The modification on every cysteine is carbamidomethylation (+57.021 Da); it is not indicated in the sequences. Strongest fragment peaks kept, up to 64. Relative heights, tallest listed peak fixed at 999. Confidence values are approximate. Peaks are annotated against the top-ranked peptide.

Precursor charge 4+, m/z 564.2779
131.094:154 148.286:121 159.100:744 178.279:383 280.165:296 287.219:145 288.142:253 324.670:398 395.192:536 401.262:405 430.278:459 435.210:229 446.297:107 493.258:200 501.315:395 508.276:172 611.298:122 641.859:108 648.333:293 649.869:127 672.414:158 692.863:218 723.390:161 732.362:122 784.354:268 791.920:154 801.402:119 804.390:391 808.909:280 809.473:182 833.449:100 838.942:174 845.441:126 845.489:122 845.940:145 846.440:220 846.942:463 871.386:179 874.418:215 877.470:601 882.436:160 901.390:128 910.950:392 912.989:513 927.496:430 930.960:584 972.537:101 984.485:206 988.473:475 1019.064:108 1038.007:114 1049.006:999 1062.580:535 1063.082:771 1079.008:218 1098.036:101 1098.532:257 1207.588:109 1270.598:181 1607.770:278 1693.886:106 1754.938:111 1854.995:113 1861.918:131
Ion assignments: 159.100 [z1] | 280.165 [c2] | 288.142 [z2] | 324.670 [z5(2+)] | 395.192 [c3] | 435.210 [z3] | 493.258 [z8(2+)] | 508.276 [c4] | 648.333 [z5] | 692.863 [z12(2+)] | 784.354 [c6] | 804.390 [c14(2+)] | 871.386 [c7] | 874.418 [z15(2+)] | 882.436 [c15(2+)] | 910.950 [c16(2+)] | 930.960 [z16(2+)] | 984.485 [c17(2+)] | 988.473 [z17(2+)] | 1038.007 [z18(2+)] | 1049.006 [c18(2+)] | 1270.598 [c11] | 1607.770 [c14] | 1861.918 [z16+H]
Best hit: YVDLM[Oxidation]ESSIAQSIHRGFER
Conf.: very strong
Bond coverage: 12 of 18; From protein: Calcium-dependent secretion activator 1 (Cadps, Q80TJ1); Precursor neutral mass: 2253.082 Da; Order taken from the database: M5-E6, S8-Q11, S12-H14

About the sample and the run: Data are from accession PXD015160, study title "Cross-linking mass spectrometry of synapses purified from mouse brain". This sample is of Mus musculus origin. Experimental condition: material: hippocampal synaptosomes; treatment: DSSO cross-linking. The protease here was trypsin. Acquisition details: instrument LTQ Orbitrap, fragmentation ETD.